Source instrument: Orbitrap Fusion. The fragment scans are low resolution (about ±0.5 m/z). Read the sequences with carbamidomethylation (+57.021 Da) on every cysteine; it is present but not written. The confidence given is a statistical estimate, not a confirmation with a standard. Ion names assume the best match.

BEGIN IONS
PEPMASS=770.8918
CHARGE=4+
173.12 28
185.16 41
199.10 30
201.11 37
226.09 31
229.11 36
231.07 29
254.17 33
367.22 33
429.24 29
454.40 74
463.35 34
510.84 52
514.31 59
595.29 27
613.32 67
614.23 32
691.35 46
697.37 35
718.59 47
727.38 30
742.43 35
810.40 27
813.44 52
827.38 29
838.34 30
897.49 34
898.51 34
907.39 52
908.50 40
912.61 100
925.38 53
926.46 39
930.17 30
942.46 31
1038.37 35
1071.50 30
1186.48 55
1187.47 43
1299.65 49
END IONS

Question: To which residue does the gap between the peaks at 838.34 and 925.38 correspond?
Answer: The separation is 87.04, consistent with serine (S) at residue mass 87.03.

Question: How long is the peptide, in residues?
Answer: 28 residues long.

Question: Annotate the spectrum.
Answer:
231.07,b2
254.17,y2
367.22,y3
463.35,b9++
514.31,y4
595.29,b6-H2O or y5-H2O
613.32,y5 or b6
691.35,b13++
742.43,y6
810.40,a8
813.44,y7
838.34,b8
925.38,b9
926.46,b9 13C
942.46,y8
1038.37,b10
1071.50,y9
1186.48,y10
1187.47,y10 13C
1299.65,y11

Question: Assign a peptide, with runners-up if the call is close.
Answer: VMAHSSPQSILDDVAMVLDEEAEVFIVK(+8) 99%

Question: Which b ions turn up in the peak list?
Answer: b2, b8, b9, b10 and b13.

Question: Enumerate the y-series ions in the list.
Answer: y2, y3, y4, y6, y7, y8, y9, y10 and y11.

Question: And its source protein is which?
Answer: RNA-binding protein 25 (RBM25, P49756), residues 798 to 825.